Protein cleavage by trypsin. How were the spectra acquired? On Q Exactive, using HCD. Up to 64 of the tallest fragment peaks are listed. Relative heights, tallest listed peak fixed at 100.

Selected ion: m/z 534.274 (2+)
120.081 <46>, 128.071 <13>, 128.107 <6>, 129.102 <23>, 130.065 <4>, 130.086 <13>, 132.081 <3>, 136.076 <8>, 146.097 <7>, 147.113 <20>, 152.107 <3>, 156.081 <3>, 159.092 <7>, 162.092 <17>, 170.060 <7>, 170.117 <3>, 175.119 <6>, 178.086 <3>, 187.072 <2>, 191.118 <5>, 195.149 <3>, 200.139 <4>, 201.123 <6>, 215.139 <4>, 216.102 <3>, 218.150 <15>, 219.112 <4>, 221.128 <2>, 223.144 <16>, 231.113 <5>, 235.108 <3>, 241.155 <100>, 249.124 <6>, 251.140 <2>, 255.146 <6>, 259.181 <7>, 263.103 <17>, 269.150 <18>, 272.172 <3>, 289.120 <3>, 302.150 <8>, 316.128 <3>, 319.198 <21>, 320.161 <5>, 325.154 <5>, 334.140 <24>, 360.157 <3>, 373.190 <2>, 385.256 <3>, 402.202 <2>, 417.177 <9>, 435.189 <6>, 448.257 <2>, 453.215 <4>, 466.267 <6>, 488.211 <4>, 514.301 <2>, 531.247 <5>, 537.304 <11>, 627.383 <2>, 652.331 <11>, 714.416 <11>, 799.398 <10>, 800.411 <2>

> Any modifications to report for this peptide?
No modification to report.

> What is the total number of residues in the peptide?
9 residues long.

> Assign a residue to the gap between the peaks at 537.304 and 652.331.
The observed gap, 115.027, agrees with the residue mass of aspartate (D), 115.027.

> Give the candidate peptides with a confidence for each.
KASEDYLNK (high)

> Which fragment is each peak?
* 129.10 = y1-H2O
* 147.11 = y1
* 130.09 = y1-NH3
* 537.30 = y4
* 652.33 = y5
* 136.08 = Y immonium
* 531.25 = b5
* 200.14 = b2

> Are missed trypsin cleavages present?
No cut occurred after K1, so the count is 1.

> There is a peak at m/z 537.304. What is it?
m/z 537.304 is y4: the last 4 residues (YLNK), charge 1+.

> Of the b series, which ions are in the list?
b2 and b5.